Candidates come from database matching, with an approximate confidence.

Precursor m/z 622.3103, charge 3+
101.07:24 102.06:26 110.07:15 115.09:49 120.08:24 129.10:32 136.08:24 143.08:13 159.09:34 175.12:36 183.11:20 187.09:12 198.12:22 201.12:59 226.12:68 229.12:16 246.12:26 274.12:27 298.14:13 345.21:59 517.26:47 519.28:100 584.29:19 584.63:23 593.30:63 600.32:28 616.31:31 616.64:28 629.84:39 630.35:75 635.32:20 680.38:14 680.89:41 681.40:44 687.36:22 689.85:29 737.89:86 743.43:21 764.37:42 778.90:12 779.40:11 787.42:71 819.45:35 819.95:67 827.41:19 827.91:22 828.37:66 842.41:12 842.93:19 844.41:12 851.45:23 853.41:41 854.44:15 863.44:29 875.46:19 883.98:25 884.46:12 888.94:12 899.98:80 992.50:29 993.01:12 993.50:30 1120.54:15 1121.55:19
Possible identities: {"AAGMRPEDVFRLMRES": "90%"}
Formula: C78H129N25O24S2
Calculated mass: 1863.9084 Da
Precursor mass error: +0.4 ppm
Matched intensity: 22%
Bonds covered: 5 of 15
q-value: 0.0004
Protein: Glutamyl-tRNA synthetase class Ic (Amuc_1491, B2UL40)
Precursor neutral mass: 1863.909 Da
Residues the ladder does not order: G3-R5, E7-D8, V9-R11, L12-S16
Annotated peaks:
635.32,y5
519.28,y8++
689.85,y11++
143.08,b2
584.29,b6
828.37,b8
853.41,y14-NH3++
888.94,y15-NH3++
115.09,a2
616.31,precursor-H2O+++
616.64,precursor-NH3+++
102.06,E immonium
120.08,F immonium
Likely co-fragmented peptide: YFRPAEVEQLLGDPTK (3+), giving y3 345.21, y5 517.26, y6 630.35, y7 743.43, b6 764.37, b7 863.44, b9 1120.54

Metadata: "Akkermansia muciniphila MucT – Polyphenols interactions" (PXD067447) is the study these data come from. The sample derives from Akkermansia muciniphila ATCC BAA-835. Recorded for this sample: strain: MucT (ATCC BAA-835); material: cells; medium: basal medium; treatment: vehicle control; time: 12 h. Digestion: trypsin. Fragmentation was carried out by HCD, with Orbitrap Exploris 480 as the instrument.